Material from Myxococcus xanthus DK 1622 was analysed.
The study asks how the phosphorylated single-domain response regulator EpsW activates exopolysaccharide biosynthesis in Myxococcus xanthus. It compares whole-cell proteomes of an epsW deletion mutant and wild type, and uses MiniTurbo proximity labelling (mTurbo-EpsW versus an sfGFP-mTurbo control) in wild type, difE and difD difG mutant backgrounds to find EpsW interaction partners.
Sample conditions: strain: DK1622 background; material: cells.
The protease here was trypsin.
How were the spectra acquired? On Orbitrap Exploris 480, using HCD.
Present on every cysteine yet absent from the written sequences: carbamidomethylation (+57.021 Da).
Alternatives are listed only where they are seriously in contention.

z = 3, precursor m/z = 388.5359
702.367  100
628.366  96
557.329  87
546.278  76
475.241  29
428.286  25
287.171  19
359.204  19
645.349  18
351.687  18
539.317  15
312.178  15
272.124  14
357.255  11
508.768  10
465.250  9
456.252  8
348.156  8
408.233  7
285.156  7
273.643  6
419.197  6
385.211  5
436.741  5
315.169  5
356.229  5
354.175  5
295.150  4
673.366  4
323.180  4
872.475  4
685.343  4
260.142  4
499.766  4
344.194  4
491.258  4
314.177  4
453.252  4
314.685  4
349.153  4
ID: FSGGIGVAYHR [99%]
Molecular formula: C53H78N16O14; Monoisotopic mass: 1162.5883 Da; Explained intensity: 49%; Bonds covered: 9 of 10; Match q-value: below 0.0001; Protein match: Ribonucleoside-diphosphate reductase (MXAN_5057, Q1D2B1); Position in protein: 239-249; Measured neutral mass: 1162.586 Da; Residues whose order the peaks leave open: H10-R11
Fragment assignments:
702.367  100 [y6]
628.366  96 [?]
557.329  87 [?]
546.278  76 [y4]
475.241  29 [y3]
428.286  25 [?]
287.171  19 [?]
359.204  19 [?]
645.349  18 [y5]
351.687  18 [y6^2]
539.317  15 [?]
312.178  15 [y2]
272.124  14 [?]
357.255  11 [?]
508.768  10 [y10^2]
465.250  9 [y9^2]
456.252  8 [?]
348.156  8 [?]
408.233  7 [y7^2]
285.156  7 [int(GGIG)]
273.643  6 [y4^2]
419.197  6 [?]
385.211  5 [?]
436.741  5 [y8^2]
315.169  5 [int(SGGI)]
356.229  5 [?]
354.175  5 [?]
295.150  4 [y2-NH3]
673.366  4 [?]
323.180  4 [y5^2]
872.475  4 [y8]
685.343  4 [y6-NH3]
260.142  4 [?]
499.766  4 [y10-H2O^2]
344.194  4 [?]
491.258  4 [?]
314.177  4 [?]
453.252  4 [?]
314.685  4 [?]
349.153  4 [b4]
Probable second peptide in the scan: FAEALPK, 2+, precursor 388.22. Ions: b3 348.156, y4 428.286, y5 557.329, y6 628.366